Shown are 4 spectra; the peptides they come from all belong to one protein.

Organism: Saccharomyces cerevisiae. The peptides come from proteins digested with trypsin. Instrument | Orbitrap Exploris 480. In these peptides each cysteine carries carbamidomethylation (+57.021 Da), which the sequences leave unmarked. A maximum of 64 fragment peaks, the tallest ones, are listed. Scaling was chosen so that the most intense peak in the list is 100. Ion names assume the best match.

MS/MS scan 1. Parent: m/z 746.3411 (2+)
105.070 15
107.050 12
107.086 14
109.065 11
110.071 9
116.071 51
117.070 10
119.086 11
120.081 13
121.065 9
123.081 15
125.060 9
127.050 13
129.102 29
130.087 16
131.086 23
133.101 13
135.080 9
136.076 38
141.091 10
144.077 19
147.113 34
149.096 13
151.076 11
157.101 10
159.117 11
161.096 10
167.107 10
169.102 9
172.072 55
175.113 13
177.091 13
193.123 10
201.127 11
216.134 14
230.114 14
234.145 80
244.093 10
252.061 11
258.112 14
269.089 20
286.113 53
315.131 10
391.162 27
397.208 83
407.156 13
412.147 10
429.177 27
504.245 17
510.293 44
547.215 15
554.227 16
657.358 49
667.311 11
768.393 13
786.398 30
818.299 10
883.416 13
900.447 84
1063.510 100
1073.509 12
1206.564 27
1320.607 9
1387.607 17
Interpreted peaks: {"y1": 147.113, "y2": 234.145, "y3": 397.208, "y4": 510.293, "y5": 657.358, "y6": 786.398, "y7": 900.447, "y8": 1063.510, "y9": 1206.564, "y10": 1320.607, "b2": 172.072, "b3": 286.113, "b4": 429.177, "y1-H2O": 129.102, "y1-NH3": 130.087, "y2-H2O": 216.134, "y6-H2O": 768.393, "y7-NH3": 883.416, "b3-NH3": 269.089, "b4-NH3": 412.147, "b7-NH3": 818.299, "a2": 144.077, "internal NE": 244.093, "internal GNE[+14.0157]": 315.131, "internal NEF": 391.162, "internal YNE": 407.156, "internal NEFL": 504.245, "internal YNEF": 554.227, "imm(F)": 120.081, "imm(Y)": 136.076}
Candidate: NGNE[+14.0157]YNEFLYSK
Match probability: 0.90
Not ruled out: none found

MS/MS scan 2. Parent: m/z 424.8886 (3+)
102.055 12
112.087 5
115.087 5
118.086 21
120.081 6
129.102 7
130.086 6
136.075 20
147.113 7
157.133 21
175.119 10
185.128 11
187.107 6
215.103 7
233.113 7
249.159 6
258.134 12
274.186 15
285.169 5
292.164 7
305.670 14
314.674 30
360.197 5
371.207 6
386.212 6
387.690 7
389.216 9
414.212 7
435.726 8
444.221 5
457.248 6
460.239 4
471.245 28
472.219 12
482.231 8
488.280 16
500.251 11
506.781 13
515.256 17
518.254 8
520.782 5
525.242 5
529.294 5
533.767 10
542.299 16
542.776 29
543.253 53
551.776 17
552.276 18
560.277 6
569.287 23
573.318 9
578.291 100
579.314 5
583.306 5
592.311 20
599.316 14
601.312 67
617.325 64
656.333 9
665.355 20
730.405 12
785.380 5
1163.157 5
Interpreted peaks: {"y1": 118.086, "y2": 233.113, "y4": 488.280, "y5": 617.325, "y6": 730.405, "y10++": 601.312, "b3": 285.169, "b4": 414.212, "b5": 543.253, "b6": 656.333, "b7": 785.380, "b8++": 471.245, "b9++": 520.782, "b10++": 578.291, "y2-H2O": 215.103, "y5-H2O": 599.316, "y10-H2O++": 592.311, "b5-H2O": 525.242, "b10-H2O++": 569.287, "a4": 386.212, "a5": 515.256, "internal RVN[+0.9840]": 371.207, "imm(E)": 102.055, "imm(R-NH3)": 112.087}
Candidate: AGREELERVN[+0.9840]V
Match probability: 0.99
Not ruled out: none found

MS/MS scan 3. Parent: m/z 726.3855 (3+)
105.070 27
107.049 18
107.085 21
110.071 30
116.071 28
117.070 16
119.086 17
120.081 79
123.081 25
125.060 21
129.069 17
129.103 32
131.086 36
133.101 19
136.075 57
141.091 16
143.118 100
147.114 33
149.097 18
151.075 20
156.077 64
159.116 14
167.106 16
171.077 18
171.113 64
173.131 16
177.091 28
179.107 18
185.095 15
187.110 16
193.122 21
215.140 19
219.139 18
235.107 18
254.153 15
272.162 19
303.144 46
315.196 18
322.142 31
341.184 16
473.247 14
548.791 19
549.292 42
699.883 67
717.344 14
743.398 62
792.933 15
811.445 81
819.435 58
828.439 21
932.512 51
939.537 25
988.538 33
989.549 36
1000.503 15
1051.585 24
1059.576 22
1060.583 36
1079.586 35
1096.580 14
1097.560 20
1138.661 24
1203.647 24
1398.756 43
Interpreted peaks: {"y1": 156.077, "y2": 303.144, "y4": 473.247, "y7": 811.445, "y8": 939.537, "y12": 1398.756, "y12++": 699.883, "y13++": 743.398, "y14++": 792.933, "y15++": 828.439, "y19++": 1060.583, "b2": 171.113, "b3": 272.162, "y15-H2O++": 819.435, "b3-H2O": 254.153, "b4-H2O": 341.184, "a2": 143.118, "internal VS": 187.110, "internal IT": 215.140, "internal YA": 235.107, "internal SYA": 322.142, "imm(H)": 110.071, "imm(F)": 120.081, "imm(Y)": 136.075}
Candidate: GITSYAVSPYAQKPLQGIFH
Match probability: 0.99
Not ruled out: none found

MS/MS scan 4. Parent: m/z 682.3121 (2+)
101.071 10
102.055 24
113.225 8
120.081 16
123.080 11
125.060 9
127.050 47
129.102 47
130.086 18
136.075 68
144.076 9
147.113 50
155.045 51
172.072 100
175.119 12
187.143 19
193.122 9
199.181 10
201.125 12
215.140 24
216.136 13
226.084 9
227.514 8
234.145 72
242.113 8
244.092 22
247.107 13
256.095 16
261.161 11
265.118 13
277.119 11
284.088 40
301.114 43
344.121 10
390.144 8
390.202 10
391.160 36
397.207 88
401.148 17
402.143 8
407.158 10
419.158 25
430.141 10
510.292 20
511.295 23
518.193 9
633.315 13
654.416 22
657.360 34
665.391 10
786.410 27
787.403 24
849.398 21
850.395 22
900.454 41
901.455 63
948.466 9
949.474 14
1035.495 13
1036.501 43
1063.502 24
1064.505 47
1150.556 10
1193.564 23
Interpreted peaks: {"y1": 147.113, "y2": 234.145, "y3": 397.207, "y4": 510.292, "y5": 657.360, "y6": 786.410, "y7": 900.454, "y8": 1063.502, "b2": 172.072, "b3": 301.114, "y1-H2O": 129.102, "y1-NH3": 130.086, "y2-H2O": 216.136, "b2-NH3": 155.045, "b3-NH3": 284.088, "a2": 144.076, "internal NE-H2O": 226.084, "internal NE": 244.092, "internal FL": 261.161, "internal EF": 277.119, "internal EFL": 390.202, "internal NEF": 391.160, "internal NEY": 407.158, "imm(E)": 102.055, "imm(F)": 120.081, "imm(Y)": 136.075}
Candidate: GNEYNEFLYSK
Match probability: 0.99
Not ruled out: none found

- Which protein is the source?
  Cytochrome b-c1 complex subunit 8, mitochondrial (QCR8, P08525).

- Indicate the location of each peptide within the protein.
  GITSYAVSPYAQKPLQGIFH (23-42), NGNEYNEFLYSK (72-83), GNEYNEFLYSK (73-83), AGREELERVNV (84-94).

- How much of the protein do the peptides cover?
  They cover 46% of the protein, 43 of its 94 residues.